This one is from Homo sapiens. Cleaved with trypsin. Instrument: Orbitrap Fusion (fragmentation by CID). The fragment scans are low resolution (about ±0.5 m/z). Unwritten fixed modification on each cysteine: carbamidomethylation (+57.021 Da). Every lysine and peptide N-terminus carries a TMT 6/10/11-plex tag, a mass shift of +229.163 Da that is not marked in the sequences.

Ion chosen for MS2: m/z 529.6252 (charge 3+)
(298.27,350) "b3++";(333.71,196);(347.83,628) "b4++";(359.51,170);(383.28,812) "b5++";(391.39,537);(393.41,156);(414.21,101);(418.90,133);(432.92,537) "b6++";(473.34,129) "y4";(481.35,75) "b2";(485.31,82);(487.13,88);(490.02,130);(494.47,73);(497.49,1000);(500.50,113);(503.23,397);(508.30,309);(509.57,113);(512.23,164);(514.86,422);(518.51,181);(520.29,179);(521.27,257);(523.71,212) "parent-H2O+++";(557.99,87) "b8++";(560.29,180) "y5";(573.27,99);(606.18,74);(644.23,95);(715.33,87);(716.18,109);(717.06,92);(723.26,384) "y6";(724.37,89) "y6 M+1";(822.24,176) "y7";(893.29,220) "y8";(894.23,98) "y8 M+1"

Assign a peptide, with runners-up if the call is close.
#1 NHNVAVYSIQGR | 0.99

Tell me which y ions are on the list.
y4, y5, y6, y7 and y8.

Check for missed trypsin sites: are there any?
None.